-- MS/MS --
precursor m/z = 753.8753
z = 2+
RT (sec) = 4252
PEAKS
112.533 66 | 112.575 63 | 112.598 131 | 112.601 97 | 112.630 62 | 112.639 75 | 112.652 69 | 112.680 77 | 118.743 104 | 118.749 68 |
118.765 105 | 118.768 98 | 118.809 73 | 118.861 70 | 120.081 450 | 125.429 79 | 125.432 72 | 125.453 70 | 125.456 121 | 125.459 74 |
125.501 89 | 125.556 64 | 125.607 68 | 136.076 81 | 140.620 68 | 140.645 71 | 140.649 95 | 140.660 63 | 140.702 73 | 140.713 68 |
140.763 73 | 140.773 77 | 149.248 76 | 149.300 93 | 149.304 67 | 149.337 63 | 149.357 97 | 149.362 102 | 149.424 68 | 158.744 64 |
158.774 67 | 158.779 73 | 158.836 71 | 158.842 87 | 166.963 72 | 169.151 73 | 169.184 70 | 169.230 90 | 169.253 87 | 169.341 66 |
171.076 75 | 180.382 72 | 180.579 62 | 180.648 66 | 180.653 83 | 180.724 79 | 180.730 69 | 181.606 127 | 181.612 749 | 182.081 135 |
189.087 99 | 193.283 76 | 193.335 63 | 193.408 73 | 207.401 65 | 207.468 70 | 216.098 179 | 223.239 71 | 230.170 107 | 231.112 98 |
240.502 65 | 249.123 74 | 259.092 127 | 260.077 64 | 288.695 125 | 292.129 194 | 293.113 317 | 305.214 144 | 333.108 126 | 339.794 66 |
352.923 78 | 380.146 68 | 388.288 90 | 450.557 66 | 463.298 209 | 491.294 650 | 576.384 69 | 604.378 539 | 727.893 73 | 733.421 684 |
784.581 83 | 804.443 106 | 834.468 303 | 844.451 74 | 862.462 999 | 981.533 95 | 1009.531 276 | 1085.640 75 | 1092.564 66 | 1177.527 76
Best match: [TMTpro]-WLEEFTSQY
Probability correct: 99%
Runners-up: nothing close
Mods: a TMTpro tag on the N-terminus; Precursor mass error: -0.2 ppm; Organism: Homo sapiens; Precursor neutral mass: 1505.736 Da; Specificity: one end was not made by the enzyme; Residues whose order the peaks leave open: T6-Q8
Fragment ions: 182.081 -> y_1 +Y | 491.294 -> b_1 +[TMTpro]-W | 604.378 -> b_2 +L | 733.421 -> b_3 +E | 862.462 -> b_4 +E | 1009.531 -> b_5 +F | 292.129 -> y_2-H2O | 293.113 -> y_2-NH3 | 380.146 -> y_3-NH3 | 844.451 -> b_4-H2O | 1092.564 -> b_6-H2O | 463.298 -> a_1 | 576.384 -> a_2 | 834.468 -> a_4 | 981.533 -> a_5 | 120.081 -> Imm-F | 136.076 -> Imm-Y | 305.214 -> whole tag

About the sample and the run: The sample was taken from Homo sapiens. Urea lysis, reduction and alkylation, chloroform-methanol precipitation, LysC/trypsin digestion, TMT labelling, basic pH reversed-phase fractionation (96 concatenated to 24, 12 analysed), LC-MS/MS on Orbitrap Eclipse. The sample: material: Merkel cell carcinoma cells. Protease used: trypsin. Measured on Orbitrap Eclipse (HCD).